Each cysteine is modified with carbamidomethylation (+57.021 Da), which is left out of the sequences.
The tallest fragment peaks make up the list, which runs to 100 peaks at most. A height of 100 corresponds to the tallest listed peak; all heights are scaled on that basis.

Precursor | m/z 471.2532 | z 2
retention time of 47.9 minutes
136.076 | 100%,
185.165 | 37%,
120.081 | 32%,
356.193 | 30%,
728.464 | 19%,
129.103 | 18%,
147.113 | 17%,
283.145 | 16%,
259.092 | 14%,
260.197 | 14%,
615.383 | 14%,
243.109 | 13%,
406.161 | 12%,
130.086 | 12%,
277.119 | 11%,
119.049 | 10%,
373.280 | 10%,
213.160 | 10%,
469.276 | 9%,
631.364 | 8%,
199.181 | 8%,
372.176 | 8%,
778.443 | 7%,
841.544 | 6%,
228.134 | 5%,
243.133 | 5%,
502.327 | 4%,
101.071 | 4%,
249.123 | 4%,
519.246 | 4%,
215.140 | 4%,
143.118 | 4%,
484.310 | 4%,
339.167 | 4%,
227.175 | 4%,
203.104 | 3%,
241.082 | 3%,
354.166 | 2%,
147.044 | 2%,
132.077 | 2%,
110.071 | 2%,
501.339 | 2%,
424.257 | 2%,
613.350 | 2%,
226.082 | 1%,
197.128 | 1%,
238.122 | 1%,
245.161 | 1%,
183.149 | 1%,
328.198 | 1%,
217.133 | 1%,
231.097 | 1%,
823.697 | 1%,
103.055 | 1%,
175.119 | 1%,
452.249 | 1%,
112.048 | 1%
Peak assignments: y1 at 147.113, y2 at 260.197, y3 at 373.280, y4 at 502.327, y5 at 631.364, y6 at 778.443, y1-H2O at 129.103, y1-NH3 at 130.086, y4-H2O at 484.310, y5-H2O at 613.350, a2 at 283.145, int LL-CO at 199.181, int EL-CO at 215.140, int LL at 227.175, int EE-CO at 231.097, int EE-H2O at 241.082, int EL at 243.133, int FE-CO at 249.123, int EE at 259.092, int FE at 277.119, int EEL-H2O at 354.166, int EEL at 372.176, int FEE at 406.161, int FEEL at 519.246, Imm-F at 120.081, Imm-Y at 136.076
Best match: YFEELLK (confident, 99%)
PTMs: none; Elemental formula: C46H68N8O13; Monoisotopic mass: 940.4906 Da; Share of listed intensity explained: 63%; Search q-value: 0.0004; Measured neutral mass: 940.492 Da; Residues the ladder does not order: none

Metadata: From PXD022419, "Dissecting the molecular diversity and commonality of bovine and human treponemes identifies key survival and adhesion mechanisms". Conditions of this sample: organism: Treponema pedis; material: cell pellet. Digestion was done with trypsin. Instrument used: Q Exactive.